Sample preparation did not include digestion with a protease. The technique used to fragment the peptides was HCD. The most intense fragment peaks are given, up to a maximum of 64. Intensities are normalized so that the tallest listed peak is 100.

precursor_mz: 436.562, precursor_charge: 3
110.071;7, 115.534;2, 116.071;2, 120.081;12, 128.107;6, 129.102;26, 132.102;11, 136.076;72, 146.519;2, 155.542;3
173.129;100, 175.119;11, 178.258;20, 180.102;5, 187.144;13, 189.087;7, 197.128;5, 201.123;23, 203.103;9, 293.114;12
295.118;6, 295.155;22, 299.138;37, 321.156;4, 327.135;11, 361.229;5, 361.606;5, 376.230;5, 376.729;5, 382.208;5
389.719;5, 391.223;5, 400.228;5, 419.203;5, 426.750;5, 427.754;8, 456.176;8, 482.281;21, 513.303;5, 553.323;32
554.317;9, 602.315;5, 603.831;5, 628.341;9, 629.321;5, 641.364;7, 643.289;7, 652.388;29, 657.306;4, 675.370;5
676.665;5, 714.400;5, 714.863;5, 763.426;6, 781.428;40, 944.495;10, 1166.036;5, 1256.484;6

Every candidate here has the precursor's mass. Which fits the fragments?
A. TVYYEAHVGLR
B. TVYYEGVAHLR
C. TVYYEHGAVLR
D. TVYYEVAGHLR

D.

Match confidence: 99%
Peak assignments: 175.12 y1; 482.28 y4; 553.32 y5; 652.39 y6; 781.43 y7; 391.22 y7²⁺; 944.50 y8; 201.12 b2; 763.43 y7-H2O; 382.21 y7-H2O²⁺; 173.13 a2; 293.11 internal-YE; 299.14 internal-YY-CO; 327.14 internal-YY; 456.18 internal-YYE; 110.07 immonium H; 136.08 immonium Y